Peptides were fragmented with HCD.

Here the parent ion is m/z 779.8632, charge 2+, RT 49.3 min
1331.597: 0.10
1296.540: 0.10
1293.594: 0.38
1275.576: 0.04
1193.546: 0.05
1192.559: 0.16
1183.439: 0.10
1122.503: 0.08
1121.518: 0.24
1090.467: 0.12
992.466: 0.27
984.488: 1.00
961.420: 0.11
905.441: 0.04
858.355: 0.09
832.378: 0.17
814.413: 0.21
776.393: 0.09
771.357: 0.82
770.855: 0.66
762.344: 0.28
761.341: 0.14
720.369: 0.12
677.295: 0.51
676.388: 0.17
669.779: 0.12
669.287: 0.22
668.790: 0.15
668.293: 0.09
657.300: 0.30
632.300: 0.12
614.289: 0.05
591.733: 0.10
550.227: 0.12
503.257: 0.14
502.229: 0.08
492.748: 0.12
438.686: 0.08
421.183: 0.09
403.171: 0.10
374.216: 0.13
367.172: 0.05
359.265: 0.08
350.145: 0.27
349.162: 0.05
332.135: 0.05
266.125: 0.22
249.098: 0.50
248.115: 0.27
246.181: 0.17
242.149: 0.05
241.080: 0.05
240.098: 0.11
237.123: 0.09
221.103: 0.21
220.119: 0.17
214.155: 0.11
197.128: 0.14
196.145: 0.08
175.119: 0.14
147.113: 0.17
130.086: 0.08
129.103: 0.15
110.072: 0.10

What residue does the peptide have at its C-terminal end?
The residue is lysine (K).

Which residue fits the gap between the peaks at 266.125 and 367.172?
The residue mass of threonine (T) is 101.048, which matches the gap of 101.047.

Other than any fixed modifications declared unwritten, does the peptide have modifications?
Yes, carbamidomethylation on C8.

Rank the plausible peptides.
QHTAESEC[+57.0215]EQLVK [confident, 99%]

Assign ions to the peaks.
771.357: precursor-NH3++ | 770.855: precursor-H2O++ | 249.098: b2-NH3 | 1293.594: y11 | 350.145: b3-NH3 | 248.115: b2-H2O | 992.466: y8 | 1121.518: y9 | 266.125: b2 | 246.181: y2 | 147.113: y1 | 1192.559: y10 | 129.103: y1-H2O | 550.227: b5-NH3 | 214.155: QL-CO internal | 110.072: H immonium | 1183.439: b10-NH3 | 591.733: b10-H2O++ | 776.393: y6 | 421.183: b4-NH3 | 359.265: y3 | 130.086: y1-NH3 | 349.162: b3-H2O | 367.172: b3 | 242.149: QL internal | 1275.576: y11-H2O | 905.441: y7

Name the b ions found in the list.
b2 and b3.

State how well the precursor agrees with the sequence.
The error is +1.6 ppm, given a calculated m/z of 779.8619.

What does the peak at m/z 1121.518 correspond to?
m/z 1121.518 represents y9, namely the last 9 residues (ESECEQLVK), charge 1+.